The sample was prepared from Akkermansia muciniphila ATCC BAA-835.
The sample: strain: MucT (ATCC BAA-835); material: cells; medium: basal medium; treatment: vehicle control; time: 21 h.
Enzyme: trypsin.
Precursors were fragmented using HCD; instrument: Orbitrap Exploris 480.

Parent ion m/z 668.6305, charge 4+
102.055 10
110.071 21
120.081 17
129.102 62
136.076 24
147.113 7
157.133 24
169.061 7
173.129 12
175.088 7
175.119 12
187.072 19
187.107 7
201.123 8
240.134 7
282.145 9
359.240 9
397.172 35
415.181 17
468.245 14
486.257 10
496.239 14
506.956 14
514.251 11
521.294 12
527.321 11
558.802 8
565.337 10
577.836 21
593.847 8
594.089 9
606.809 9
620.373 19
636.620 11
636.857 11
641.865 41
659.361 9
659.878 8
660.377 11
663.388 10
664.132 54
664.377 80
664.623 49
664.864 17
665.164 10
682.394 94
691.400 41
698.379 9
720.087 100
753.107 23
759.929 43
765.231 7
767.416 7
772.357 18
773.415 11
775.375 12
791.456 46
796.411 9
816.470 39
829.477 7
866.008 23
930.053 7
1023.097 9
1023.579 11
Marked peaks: 720.087 -> y20+++, 682.394 -> y19+++, 664.377 -> prec-NH3++++, 664.132 -> prec-H2O++++, 664.623 -> prec-NH3++++ 13C, 791.456 -> y22+++, 759.929 -> y14++, 691.400 -> y13++, 641.865 -> y12++, 816.470 -> y15++, 397.172 -> b4-H2O, 753.107 -> y21+++, 866.008 -> y16++, 577.836 -> y11++, 110.071 -> immonium H, 620.373 -> y17+++, 187.072 -> b2, 415.181 -> b4, 496.239 -> b5-H2O, 506.956 -> y14+++, 175.119 -> y1, 521.294 -> y10++, 173.129 -> internal-LS-CO, 1023.579 -> y10-H2O, 636.857 -> b12-H2O++, 514.251 -> b5, 663.388 -> y18+++, 486.257 -> a5, 102.055 -> a1, 359.240 -> y3, 282.145 -> b3-H2O, 201.123 -> internal-LS, 187.107 -> internal-SV, 767.416 -> y7-NH3, 169.061 -> b2-H2O, 930.053 -> y17++
Putative peptide: EGLDVLGEKVLHVQLSVAPGRDIAR
Reliability: 99%
Modifications: none; Calculated monoisotopic mass: 2670.4817 Da; Error: +4.2 ppm; Intensity explained: 72%; Backbone bonds with an ion: 16 of 24; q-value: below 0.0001; Taxon: Akkermansia muciniphila; Observed mass: 2670.493 Da; Order not fixed by the main ion series: E1-G2, S16-D22, I23-A24